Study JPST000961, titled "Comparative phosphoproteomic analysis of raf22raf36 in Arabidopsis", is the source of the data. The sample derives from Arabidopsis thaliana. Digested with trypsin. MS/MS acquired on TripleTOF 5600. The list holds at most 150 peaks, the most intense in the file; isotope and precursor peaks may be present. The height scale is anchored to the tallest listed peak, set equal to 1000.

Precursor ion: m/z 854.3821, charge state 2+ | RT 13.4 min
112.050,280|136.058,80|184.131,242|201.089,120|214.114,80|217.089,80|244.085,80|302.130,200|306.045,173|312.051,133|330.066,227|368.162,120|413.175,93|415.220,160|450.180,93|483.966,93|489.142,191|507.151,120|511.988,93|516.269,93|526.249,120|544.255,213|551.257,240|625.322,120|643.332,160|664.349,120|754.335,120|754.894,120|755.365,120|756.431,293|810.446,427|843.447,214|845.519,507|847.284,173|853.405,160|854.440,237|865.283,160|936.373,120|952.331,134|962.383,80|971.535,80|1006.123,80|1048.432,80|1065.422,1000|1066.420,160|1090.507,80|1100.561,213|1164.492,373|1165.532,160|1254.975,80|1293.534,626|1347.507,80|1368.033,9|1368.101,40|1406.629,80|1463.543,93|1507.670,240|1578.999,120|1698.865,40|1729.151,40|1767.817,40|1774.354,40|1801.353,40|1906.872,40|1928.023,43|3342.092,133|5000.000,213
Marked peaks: 936.373: y(8), 1065.422: y(9) +E, 1164.492: y(10) +V, 1293.534: y(11) +E, 1406.629: y(12) +I, 1507.670: y(13) +T, 754.335: y(13)(2+), 201.089: b(2) +AE, 302.130: b(3) +T, 415.220: b(4) +I, 544.255: b(5) +E, 643.332: b(6) +V, 526.249: b(5)-H2O, 625.322: b(6)-H2O, 516.269: a(5), 1066.420: y(9) iso1
Rank 1: AETIEVEDEDESVDK
Estimated probability: 0.90
PTMs: none; Calculated monoisotopic mass: 1706.7370 Da; Precursor mass error: +7.4 ppm; Explained intensity: 36%; Backbone bonds with an ion: 6 of 14; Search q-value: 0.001; Neutral mass: 1706.750 Da; Order not fixed by the main ion series: A1-E2, D8-K15